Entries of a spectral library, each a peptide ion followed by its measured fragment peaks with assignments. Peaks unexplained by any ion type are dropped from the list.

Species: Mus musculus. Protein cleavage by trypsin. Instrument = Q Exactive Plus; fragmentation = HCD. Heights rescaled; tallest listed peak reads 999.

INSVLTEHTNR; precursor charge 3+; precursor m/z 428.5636
757.361,999 "y6+"
870.446,922 "y7+"
435.725,731 "y7++"
159.113,648 "int SV-CO"
110.072,640 "immonium H"
527.271,633 "y4+"
656.313,507 "y5+"
187.145,388 "int LT-CO"
187.108,366 "int SV"
379.183,349 "y6++"
202.083,309 "int NS"
301.150,286 "int NSV"
390.210,271 "y3+"
211.108,237 "b2-NH3+"
283.142,236 "int NSV-H2O"
175.120,223 "y1+"
264.138,203 "y4++"
228.135,188 "b2+"
528.776,185 "y9++"
485.259,163 "y8++"
426.719,157 "y7-H2O++"
174.088,156 "int NS-CO"
353.156,152 "int HTN"
215.140,140 "int LT"
519.770,136 "y9-H2O++"
216.099,132 "int TN"
577.287,131 "y10-NH3++"
200.140,130 "a2+"
585.798,124 "y10++"
319.654,122 "y5-H2O++"
184.072,121 "int NS-H2O"
509.258,103 "y4-H2O+"
740.336,102 "y6-NH3+"
969.510,92 "y8+"
102.056,90 "immonium E"
335.147,88 "int HTN-H2O"
297.158,87 "b3-H2O+"
576.792,82 "y10-H2O++"
Confidence: near certain